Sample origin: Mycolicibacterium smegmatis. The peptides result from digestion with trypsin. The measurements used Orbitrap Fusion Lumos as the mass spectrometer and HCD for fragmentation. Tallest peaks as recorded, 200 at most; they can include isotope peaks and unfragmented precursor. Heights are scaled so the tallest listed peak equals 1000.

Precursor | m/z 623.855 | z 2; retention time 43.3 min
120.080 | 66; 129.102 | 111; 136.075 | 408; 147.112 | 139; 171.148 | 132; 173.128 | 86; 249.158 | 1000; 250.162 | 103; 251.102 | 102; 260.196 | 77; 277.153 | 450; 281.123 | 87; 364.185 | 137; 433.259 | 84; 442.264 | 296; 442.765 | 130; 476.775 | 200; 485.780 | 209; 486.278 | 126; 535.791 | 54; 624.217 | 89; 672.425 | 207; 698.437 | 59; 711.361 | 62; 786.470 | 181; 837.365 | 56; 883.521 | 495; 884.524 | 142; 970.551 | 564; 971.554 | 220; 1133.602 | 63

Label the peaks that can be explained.
129.102: y1-H2O
136.075: imm Y
147.112: y1
249.158: a2
250.162: a2 isotope
251.102: internal-YS
260.196: y2
277.153: b2
364.185: b3
433.259: y8-H2O++
442.264: y8++
442.765: y8++ isotope
476.775: y9-H2O++
485.780: y9++
486.278: y9++ isotope
672.425: y6
786.470: y7
883.521: y8
884.524: y8 isotope
970.551: y9
971.554: y9 isotope

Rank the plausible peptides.
LYSPNGIELIK (high)

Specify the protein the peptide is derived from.
Uncharacterized protein (MSMEI_6610, I7GG54), residues 296 to 306 (other genes whose proteins hold it: 1).

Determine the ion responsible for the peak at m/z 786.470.
The identity of the m/z 786.470 peak is y7: the last 7 residues (NGIELIK), charge 1+.

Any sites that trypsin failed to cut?
No, none.

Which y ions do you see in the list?
y1, y2, y6, y7, y8 and y9.